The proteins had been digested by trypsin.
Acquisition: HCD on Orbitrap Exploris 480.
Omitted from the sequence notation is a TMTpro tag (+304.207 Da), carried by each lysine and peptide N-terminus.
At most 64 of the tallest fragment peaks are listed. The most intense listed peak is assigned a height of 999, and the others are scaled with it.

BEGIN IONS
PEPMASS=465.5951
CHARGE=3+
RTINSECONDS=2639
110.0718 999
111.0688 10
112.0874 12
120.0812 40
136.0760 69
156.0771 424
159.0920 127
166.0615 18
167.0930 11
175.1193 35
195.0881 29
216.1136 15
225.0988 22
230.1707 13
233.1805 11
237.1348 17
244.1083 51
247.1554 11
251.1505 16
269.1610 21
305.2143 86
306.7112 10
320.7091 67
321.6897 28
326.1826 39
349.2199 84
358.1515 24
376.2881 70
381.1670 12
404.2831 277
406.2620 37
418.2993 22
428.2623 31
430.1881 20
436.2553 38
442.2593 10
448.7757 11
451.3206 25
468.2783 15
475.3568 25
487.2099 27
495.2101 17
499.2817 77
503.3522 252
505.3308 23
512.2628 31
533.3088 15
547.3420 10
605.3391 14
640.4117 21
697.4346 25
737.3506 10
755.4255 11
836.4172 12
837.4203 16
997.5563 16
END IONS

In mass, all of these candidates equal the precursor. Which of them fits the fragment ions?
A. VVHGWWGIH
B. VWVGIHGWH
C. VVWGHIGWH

A - VVHGWWGIH. The b and y ions that match come to 11 for A, 2 for B and 5 for C.

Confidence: very high
Fragment assignments: 156.0771 y1+, 269.1610 y2+, 326.1826 y3+, 512.2628 y4+, 404.2831 b1+, 503.3522 b2+, 640.4117 b3+, 320.7091 b3++, 697.4346 b4+, 349.2199 b4++, 442.2593 b5++, 251.1505 y2-H2O+, 376.2881 a1+, 475.3568 a2+, 167.0930 internal-HG-CO, 195.0881 internal-HG, 216.1136 internal-GW-CO, 237.1348 internal-VH, 244.1083 internal-GW, 381.1670 internal-HGW, 430.1881 internal-GWW, 487.2099 internal-GWWG, 110.0718 H immonium, 159.0920 W immonium, 305.2143 tag ion